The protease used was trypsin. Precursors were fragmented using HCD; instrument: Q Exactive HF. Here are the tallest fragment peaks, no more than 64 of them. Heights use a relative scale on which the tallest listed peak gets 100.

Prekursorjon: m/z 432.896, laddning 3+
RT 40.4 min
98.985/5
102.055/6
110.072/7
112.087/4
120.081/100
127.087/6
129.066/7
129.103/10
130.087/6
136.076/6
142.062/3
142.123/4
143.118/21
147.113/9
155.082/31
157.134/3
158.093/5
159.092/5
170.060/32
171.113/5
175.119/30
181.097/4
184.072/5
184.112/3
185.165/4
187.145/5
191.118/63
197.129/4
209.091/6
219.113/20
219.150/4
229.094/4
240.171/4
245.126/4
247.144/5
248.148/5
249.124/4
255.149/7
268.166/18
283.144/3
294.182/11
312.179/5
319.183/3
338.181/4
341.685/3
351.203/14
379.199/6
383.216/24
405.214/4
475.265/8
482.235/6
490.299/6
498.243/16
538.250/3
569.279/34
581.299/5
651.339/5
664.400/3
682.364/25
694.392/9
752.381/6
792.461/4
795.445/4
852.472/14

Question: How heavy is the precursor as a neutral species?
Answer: Evaluating 3 × (m/z − 1.00728) gives 1295.666 Da.

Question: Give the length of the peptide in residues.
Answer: Number of residues: 12.

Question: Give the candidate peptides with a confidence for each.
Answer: AFEPGLLADAHR
Assignment confidence: 0.99

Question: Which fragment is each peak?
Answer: 102.055 (imm E), 110.072 (imm H), 112.087 (imm R-NH3), 120.081 (imm F), 127.087 (int(PG-CO)), 143.118 (int(GL-CO)), 155.082 (int(PG)), 158.093 (y1-NH3), 171.113 (int(GL)), 175.119 (y1), 191.118 (a2), 219.113 (b2), 268.166 (int(PGL)), 312.179 (y2), 341.685 (y6^2), 383.216 (y3), 475.265 (y9^2), 498.243 (y4), 569.279 (y5), 682.364 (y6), 795.445 (y7), 852.472 (y8)